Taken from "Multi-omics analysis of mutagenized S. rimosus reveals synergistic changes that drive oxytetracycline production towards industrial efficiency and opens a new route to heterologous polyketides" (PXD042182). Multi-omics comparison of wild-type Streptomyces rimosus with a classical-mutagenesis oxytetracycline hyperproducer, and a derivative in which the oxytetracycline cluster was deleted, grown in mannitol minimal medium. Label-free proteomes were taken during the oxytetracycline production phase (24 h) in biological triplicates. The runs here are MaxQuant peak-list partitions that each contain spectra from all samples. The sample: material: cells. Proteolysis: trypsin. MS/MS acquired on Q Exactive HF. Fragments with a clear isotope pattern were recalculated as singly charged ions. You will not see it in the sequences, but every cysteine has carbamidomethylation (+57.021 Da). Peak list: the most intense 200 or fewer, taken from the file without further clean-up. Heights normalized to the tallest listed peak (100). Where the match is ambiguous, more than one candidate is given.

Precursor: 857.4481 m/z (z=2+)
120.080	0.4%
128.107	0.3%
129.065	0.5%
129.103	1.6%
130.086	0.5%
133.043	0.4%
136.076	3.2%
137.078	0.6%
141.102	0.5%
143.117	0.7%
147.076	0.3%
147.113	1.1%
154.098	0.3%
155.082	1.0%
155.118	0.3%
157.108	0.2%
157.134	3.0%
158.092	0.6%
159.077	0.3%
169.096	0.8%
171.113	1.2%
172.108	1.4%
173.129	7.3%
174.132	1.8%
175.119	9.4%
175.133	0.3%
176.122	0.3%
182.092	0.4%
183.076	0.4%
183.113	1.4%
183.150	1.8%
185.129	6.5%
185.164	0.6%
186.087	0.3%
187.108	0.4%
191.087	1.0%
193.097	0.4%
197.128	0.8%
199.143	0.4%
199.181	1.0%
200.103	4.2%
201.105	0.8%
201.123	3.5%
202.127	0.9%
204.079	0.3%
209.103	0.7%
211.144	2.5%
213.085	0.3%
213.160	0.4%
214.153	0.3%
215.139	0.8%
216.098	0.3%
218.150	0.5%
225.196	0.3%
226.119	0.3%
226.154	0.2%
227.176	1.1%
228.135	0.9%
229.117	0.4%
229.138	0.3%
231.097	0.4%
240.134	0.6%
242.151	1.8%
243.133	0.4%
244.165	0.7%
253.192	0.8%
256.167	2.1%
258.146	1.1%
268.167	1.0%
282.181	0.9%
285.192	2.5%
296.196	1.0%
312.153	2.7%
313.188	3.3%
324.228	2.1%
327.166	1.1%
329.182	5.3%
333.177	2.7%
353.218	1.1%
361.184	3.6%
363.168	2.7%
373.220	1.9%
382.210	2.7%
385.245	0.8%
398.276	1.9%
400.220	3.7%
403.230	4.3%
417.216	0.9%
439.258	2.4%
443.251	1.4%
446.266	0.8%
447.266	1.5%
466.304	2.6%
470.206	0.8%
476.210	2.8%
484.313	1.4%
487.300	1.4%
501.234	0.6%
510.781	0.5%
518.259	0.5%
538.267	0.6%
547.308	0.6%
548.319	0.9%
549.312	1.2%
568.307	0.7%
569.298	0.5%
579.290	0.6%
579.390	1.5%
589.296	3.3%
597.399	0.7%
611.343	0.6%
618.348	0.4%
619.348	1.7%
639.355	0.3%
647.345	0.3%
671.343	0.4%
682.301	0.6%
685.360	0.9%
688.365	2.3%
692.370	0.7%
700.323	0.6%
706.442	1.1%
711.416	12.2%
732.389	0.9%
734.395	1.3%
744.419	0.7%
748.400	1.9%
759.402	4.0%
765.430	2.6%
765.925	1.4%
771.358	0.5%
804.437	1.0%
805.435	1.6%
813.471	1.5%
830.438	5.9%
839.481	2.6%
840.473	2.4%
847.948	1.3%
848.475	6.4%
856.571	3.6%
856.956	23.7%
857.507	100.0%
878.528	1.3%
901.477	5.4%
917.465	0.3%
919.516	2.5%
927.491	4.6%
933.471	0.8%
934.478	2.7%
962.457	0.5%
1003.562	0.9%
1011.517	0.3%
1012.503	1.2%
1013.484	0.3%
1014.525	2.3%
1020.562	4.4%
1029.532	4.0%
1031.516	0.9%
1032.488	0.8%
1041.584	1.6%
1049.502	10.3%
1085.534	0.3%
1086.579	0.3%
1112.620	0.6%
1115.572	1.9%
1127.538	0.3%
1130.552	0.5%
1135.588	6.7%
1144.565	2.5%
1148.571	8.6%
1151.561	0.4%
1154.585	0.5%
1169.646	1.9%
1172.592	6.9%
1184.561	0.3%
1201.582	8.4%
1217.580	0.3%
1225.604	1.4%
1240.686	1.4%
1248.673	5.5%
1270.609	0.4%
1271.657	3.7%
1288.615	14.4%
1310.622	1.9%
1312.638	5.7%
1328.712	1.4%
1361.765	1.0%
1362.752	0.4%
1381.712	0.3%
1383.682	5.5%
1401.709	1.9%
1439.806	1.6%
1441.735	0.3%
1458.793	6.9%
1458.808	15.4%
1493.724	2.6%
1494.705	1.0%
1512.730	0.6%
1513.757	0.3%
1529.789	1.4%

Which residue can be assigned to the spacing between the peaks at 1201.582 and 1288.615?
For a gap of 87.033, the match is serine (S), with residue mass 87.032.

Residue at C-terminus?
Arginine, written R.

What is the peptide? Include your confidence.
LAAGLSGDQAAAVIDADR (90%)

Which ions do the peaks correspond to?
y1-H2O at 157.108; a2 at 157.134; y1-NH3 at 158.092; y1 at 175.119; y1 M+1 at 176.122; b2 at 185.129; int(AAG) at 200.103; int(AAG) M+1 at 201.105; int(GLS-H2O) at 240.134; int(AGL) at 242.151; b3 at 256.167; int(GLS) at 258.146; a4 at 285.192; b4 at 313.188; int(AGLS) at 329.182; y3 at 361.184; y4 at 476.210; y5 at 589.296; y6-NH3 at 671.343; b8 at 685.360; y6 at 688.365; y7 at 759.402; y8 at 830.438; y9 at 901.477; y10-H2O at 1011.517; y10-NH3 at 1012.503; y10 at 1029.532; y11-NH3 at 1127.538; y11 at 1144.565; y12-NH3 at 1184.561; y12 at 1201.582; y13-H2O at 1270.609; y13 at 1288.615; y14-H2O at 1383.682; y14 at 1401.709; y16-NH3 at 1512.730

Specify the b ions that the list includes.
b2, b3, b4 and b8.

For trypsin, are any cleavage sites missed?
Count: 0.

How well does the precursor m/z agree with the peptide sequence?
With a calculated m/z of 857.4419, the error comes to +7.2 ppm.

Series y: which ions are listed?
y1, y3, y4, y5, y6, y7, y8, y9, y10, y11, y12, y13 and y14.